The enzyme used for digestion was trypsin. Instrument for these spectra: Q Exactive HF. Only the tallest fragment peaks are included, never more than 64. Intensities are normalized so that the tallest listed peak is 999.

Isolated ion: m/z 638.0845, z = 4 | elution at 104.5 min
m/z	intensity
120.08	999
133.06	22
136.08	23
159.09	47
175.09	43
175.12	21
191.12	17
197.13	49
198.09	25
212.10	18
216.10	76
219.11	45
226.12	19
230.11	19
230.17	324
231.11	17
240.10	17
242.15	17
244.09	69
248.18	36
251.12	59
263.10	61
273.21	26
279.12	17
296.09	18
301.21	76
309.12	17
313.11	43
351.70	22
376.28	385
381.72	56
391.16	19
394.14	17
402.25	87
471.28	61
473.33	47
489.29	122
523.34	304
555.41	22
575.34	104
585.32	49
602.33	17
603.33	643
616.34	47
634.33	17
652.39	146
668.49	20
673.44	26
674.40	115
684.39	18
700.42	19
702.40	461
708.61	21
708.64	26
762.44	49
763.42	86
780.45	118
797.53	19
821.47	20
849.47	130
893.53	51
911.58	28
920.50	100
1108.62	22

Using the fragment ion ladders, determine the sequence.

Since the precursor at m/z 638.0845 has charge 4+, its neutral mass is 2548.309 Da.

y series from the C-terminal end, starting value H2O + H+ (19.018):
y1 376.28: +357.26 = K(+229.16)
y2 523.34: +147.06 = F
y3 652.39: +129.05 = E
y4 780.45: +128.06 = Q
y5 893.53: +113.08 = L/I
y7 1108.62: +215.09 = a mass that would fit N + T, or Q + S
From the last y ion to the intact peptide (MH+): 1440.70 = a stretch of undetermined residues

The b ions, taken from the N-terminus, build up from a proton (1.007):
b1 301.21: +300.20 = A with the terminal +229.16
b2 402.25: +101.04 = T
b3 489.29: +87.04 = S
b4 603.33: +114.04 = N
b5 702.40: +99.07 = V
b6 849.47: +147.07 = F
b7 920.50: +71.03 = A

b 920.50 plus y 1108.62 differs from the neutral mass plus two protons by 521.20 = a stretch of undetermined residues

Putting the steps together: [TMT6plex]-ATSNVFA[521.20][215.09]LQEFK[TMT6plex]. This is not a full sequence. Mass does not tell L from I, so L stands for either.

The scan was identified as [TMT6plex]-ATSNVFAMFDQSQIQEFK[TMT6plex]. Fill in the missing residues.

MFDQ weighs 521.194, for the gap of 521.20.
SQ weighs 215.091, for the gap of 215.09.
Peptide mass: 2548.304 Da (calculated).

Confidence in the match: 0.99
Annotation: 376.28 = y1; 523.34 = y2; 652.39 = y3; 780.45 = y4; 893.53 = y5; 1108.62 = y7; 301.21 = b1; 402.25 = b2; 489.29 = b3; 603.33 = b4; 702.40 = b5; 849.47 = b6; 920.50 = b7; 762.44 = y4-18; 763.42 = y4-17; 381.72 = y4-18^2+; 471.28 = b3-18; 585.32 = b4-18; 684.39 = b5-18; 273.21 = a1; 575.34 = a4; 674.40 = a5; 821.47 = a6; 191.12 = internal-FA-28; 198.09 = internal-QS-18; 216.10 = internal-QS; 219.11 = internal-FA; 242.15 = internal-QI; 244.09 = internal-DQ; 251.12 = internal-MF-28; 263.10 = internal-FD; 279.12 = internal-MF; 391.16 = internal-FDQ; 394.14 = internal-MFD; 120.08 = imm F; 230.17 = tag ion